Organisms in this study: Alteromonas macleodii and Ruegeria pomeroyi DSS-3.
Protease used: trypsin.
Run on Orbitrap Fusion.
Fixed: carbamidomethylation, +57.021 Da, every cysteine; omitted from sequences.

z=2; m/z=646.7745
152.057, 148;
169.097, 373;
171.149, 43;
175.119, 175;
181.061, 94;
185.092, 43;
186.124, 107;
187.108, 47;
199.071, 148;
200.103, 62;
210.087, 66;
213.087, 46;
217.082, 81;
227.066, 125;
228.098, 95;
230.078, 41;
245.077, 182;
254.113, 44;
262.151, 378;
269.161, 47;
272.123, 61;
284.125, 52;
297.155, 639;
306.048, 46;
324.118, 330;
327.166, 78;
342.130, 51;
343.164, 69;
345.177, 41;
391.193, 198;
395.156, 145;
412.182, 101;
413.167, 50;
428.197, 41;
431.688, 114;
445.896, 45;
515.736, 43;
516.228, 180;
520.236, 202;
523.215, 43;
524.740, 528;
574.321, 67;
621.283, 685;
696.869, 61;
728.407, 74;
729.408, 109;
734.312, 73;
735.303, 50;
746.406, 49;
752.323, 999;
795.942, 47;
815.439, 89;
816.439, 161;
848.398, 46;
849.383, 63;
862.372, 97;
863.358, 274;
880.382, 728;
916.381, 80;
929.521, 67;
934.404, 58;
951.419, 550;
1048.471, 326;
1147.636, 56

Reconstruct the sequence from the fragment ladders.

The precursor ion at m/z 646.7745 carries charge 2+, so its neutral mass is 1291.534 Da.

Reading from the C-terminal end, the y series starts at water plus a proton (19.018):
y1 175.119: +156.101 = R
y2 262.151: +87.032 = S
y3 391.193: +129.042 = E
y4 520.236: +129.043 = E
y5 621.283: +101.047 = T
y6 752.323: +131.040 = M
y7 880.382: +128.059 = Q
y8 951.419: +71.037 = A
y9 1048.471: +97.052 = P
Remainder from the last y ion to MH+: 244.07 = a gap that may be D + E, or M(+15.99) + P (this step gives no order)

b ladder from the N-terminus, baseline proton = 1.007:
b2 245.077: +244.070 = a gap that may be D + E, or M(+15.99) + P (this step gives no order)
b3 342.130: +97.053 = P
b4 413.167: +71.037 = A

Combined: <244.070>PAQMTEESR. These steps give only the mass of each gap.

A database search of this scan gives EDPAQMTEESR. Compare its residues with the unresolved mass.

244.070: ED, 244.070 by calculation
Its calculated mass is 1291.535 Da, and the precursor gives 1291.534.

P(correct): 99%
Fragment ions: 752.323 y6, 880.382 y7, 621.283 y5, 297.155 internal PAQ, 951.419 y8, 524.740 y9^2, 262.151 y2, 169.097 internal PA, 324.118 b3-18, 1048.471 y9, 863.358 y7-17, 520.236 y4, 391.193 y3, 245.077 b2, 516.228 y9-17^2, 175.119 y1, 395.156 b4-18, 227.066 b2-18, 431.688 y7-18^2, 412.182 internal DPAQ, 862.372 y7-18, 217.082 a2, 734.312 y6-18, 200.103 internal AQ, 284.125 internal DPA, 342.130 b3, 413.167 b4, 735.303 y6-17, 213.087 internal DP, 515.736 y9-18^2, 185.092 internal DP-28, 523.215 b5-18, 428.197 internal PAQM